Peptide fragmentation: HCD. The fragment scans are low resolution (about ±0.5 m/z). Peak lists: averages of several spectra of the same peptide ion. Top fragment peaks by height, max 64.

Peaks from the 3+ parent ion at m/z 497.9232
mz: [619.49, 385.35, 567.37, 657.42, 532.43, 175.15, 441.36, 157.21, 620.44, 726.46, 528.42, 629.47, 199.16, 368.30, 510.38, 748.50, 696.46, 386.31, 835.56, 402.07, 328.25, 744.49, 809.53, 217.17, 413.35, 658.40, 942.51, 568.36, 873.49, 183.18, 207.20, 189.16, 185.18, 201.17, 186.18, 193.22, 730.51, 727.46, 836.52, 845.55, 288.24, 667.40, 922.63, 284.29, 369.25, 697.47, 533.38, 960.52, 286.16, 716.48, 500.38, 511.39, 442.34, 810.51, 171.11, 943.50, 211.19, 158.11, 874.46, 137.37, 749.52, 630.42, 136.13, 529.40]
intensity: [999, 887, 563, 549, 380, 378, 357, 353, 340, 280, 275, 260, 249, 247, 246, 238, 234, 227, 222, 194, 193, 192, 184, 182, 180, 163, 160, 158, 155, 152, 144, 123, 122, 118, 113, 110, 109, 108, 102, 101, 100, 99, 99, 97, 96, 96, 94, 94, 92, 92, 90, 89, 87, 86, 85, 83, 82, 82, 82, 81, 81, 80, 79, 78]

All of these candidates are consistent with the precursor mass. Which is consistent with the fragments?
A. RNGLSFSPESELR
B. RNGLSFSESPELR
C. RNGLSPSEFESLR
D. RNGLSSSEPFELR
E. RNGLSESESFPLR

E, sequence RNGLSESESFPLR.

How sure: near certain
What each peak is:
136.13,b2++
157.21,y1-H2O
175.15,y1
193.22,y3++
288.24,y2
328.25,b3
368.30,y3-NH3
385.35,y3
386.31,y3 M+1
413.35,a4
441.36,b4
442.34,b4 M+1
500.38,a5
510.38,b5-H2O
528.42,b5
529.40,b5 M+1
532.43,y4
533.38,y4 M+1
619.49,y5
620.44,y5 M+1
657.42,b6
658.40,b6 M+1
726.46,b7-H2O
727.46,b7-H2O M+1
744.49,b7
748.50,y6
749.52,y6 M+1
835.56,y7
836.52,y7 M+1
873.49,b8
874.46,b8 M+1
942.51,b9-H2O
943.50,b9-H2O M+1
960.52,b9